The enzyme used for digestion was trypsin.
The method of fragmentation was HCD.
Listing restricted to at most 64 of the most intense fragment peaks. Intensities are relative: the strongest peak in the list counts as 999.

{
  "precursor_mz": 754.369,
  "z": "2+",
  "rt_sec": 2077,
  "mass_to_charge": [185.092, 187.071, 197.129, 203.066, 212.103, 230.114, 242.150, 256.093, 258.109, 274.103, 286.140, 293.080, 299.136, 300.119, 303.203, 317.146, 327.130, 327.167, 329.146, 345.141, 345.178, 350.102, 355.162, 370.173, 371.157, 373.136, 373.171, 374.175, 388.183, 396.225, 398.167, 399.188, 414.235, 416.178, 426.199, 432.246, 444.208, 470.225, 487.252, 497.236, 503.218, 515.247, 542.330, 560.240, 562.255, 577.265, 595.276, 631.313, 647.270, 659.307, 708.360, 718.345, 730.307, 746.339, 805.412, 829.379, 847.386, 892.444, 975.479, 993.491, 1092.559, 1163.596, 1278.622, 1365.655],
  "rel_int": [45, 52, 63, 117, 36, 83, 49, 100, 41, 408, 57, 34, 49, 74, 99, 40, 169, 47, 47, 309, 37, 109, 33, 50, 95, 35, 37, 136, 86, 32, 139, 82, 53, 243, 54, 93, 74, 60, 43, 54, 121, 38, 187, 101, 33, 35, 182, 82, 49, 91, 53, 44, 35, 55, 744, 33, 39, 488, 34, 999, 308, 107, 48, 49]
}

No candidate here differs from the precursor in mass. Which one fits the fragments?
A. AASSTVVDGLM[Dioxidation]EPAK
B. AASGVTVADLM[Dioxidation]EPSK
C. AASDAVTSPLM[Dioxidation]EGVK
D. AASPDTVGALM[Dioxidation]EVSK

Pick C, AASDAVTSPLM[Dioxidation]EGVK. Matching the b and y ions to the spectrum gives 4 for A, 5 for B, 15 for C and 4 for D.

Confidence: good
Ion assignments: 185.092 internal SP | 187.071 internal DA | 203.066 internal SD | 212.103 b3-H2O+ | 230.114 b3+ | 256.093 internal ASD-H2O | 274.103 internal ASD | 286.140 internal DAV | 293.080 internal M[Dioxidation]E | 303.203 y3+ | 317.146 a4+ | 327.130 b4-H2O+ | 345.141 b4+ | 350.102 internal M[Dioxidation]EG | 373.171 internal SDAV | 374.175 internal PLM[Dioxidation] | 388.183 a5+ | 398.167 b5-H2O+ | 414.235 y4-H2O+ | 416.178 b5+ | 432.246 y4+ | 487.252 a6+ | 497.236 b6-H2O+ | 503.218 internal PLM[Dioxidation]E | 515.247 b6+ | 560.240 internal PLM[Dioxidation]EG | 577.265 y5-H2O+ | 595.276 y5+ | 659.307 internal PLM[Dioxidation]EGV | 708.360 y6+ | 805.412 y7+ | 892.444 y8+ | 975.479 y9-H2O+ | 993.491 y9+ | 1092.559 y10+ | 1163.596 y11+ | 1278.622 y12+ | 1365.655 y13+